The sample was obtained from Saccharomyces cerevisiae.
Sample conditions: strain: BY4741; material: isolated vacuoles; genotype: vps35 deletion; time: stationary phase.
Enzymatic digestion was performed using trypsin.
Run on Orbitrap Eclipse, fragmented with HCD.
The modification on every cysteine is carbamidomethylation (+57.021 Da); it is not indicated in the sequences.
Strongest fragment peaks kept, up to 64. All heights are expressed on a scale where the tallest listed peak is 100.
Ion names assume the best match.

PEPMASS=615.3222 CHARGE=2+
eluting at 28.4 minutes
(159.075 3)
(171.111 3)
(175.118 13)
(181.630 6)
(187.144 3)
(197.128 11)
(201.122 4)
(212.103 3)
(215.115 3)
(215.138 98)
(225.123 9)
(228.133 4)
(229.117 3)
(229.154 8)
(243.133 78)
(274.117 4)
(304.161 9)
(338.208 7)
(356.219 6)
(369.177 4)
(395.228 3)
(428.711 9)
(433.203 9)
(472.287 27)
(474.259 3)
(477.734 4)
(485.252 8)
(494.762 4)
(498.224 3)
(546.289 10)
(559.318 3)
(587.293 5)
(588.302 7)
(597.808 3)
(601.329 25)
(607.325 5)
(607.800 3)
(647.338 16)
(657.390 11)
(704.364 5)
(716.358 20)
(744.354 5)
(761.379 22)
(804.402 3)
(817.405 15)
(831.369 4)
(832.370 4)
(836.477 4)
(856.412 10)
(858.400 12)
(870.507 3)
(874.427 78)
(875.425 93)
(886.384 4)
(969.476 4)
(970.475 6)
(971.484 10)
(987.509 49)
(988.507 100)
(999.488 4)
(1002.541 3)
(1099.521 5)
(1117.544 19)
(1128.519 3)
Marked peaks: 175.118 is y1; 472.287 is y4; 601.329 is y5; 716.358 is y6; 817.405 is y7; 874.427 is y8; 987.509 is y9; 243.133 is b2; 356.219 is b3; 856.412 is y8-H2O; 428.711 is y8-H2O 2+; 970.475 is y9-NH3; 485.252 is y9-H2O 2+; 225.123 is b2-H2O; 338.208 is b3-H2O; 395.228 is b4-H2O; 215.138 is a2; 159.075 is GT internal; 171.111 is LG internal; 201.122 is TV internal
Best hit: EILGTDEPTVR
Posterior probability: 0.99
Chemical formula: C52H88N14O20
Calculated monoisotopic mass: 1228.6299 Da
Bonds covered: 7 of 10
From protein: Phosphoglucomutase 1 (PGM1, P33401)
Residues: 559-569
Taxon: Saccharomyces cerevisiae
Residues whose order the peaks leave open: E1-I2, P8-V10
Probable second peptide in the scan: IEINNTLEER [z=2] - 304.161 is y2; 433.203 is y3; 546.289 is y4; 647.338 is y5; 761.379 is y6; 875.425 is y7; 988.507 is y8; 1117.544 is y9